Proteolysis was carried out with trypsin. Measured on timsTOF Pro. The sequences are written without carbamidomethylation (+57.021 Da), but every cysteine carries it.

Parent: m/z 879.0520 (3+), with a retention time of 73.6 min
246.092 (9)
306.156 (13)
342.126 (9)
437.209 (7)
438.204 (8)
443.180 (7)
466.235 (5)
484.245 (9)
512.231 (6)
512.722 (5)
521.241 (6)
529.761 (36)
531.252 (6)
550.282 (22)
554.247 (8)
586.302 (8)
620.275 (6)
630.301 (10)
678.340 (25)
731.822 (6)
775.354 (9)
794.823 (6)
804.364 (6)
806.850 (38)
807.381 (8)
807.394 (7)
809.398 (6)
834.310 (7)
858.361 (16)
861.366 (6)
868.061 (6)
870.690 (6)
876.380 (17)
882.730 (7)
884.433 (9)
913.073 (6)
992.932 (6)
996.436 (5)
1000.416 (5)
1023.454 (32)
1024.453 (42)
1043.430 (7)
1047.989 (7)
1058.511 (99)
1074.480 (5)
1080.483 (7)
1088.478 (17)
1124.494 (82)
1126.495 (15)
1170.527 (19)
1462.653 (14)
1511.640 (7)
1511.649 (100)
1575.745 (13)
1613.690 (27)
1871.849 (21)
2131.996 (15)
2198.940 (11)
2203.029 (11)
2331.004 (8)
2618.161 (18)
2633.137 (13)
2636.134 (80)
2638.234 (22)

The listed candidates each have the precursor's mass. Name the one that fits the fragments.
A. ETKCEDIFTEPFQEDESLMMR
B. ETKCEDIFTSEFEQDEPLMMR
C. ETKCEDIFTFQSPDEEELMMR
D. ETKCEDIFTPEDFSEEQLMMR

Option D. Ion types: b and y; matched: 10 for A, 10 for B, 10 for C and 13 for D.

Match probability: 99%
Interpreted peaks:
306.156: y2
443.180: int(TPED)
512.231: b8²⁺
550.282: y4
678.340: y5
806.850: b13²⁺
807.381: y6
858.361: b7-H2O
876.380: b7
1023.454: b8
1043.430: b17²⁺
1124.494: b9
1170.527: y9
1511.649: y12
2198.940: b18
Probable second peptide in the scan: DLTTAGASASDIMNNIPSVNVDQDGK, 3+, precursor 878.42. Ions: y7 775.354, y10 1058.511, b15 1462.653, y21 2131.996, y22 2203.029